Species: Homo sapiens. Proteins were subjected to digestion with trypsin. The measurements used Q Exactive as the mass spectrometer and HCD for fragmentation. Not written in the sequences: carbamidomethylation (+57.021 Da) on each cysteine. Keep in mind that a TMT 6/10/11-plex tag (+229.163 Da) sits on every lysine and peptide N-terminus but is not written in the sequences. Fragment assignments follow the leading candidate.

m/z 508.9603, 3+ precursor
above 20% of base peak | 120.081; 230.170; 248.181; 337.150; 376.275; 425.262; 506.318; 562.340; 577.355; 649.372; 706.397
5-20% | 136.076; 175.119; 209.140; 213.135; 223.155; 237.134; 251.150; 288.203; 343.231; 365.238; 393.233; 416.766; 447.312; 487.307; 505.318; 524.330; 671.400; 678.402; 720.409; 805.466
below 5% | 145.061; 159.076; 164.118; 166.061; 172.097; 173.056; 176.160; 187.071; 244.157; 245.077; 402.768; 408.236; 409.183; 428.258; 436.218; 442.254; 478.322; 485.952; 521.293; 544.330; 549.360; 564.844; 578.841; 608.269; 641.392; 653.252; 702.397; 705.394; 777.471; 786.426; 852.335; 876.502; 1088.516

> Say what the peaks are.
| m/z | ion |
|---|---|
| 136.076 | immonium Y |
| 145.061 | internal SG |
| 159.076 | internal AS |
| 187.071 | internal GE |
| 230.170 | intact tag |
| 244.157 | y2-H2O++ |
| 365.238 | a1 |
| 376.275 | y1 |
| 393.233 | b1 |
| 478.322 | a2 |
| 487.307 | y2-H2O |
| 505.318 | y2 |
| 506.318 | b2 |
| 544.330 | y3-H2O |
| 549.360 | a3 |
| 562.340 | y3 |
| 577.355 | b3 |
| 649.372 | y4 |
| 678.402 | a4 |
| 702.397 | y5-H2O |
| 706.397 | b4 |
| 720.409 | y5 |
| 777.471 | a5 |
| 805.466 | b5 |
| 876.502 | b6 |

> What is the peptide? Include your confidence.
YLAEVASGEK, confident, 99%

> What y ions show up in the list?
y1, y2, y3, y4 and y5.

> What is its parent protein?
14-3-3 protein eta (YWHAH, Q04917), residues 133 to 142.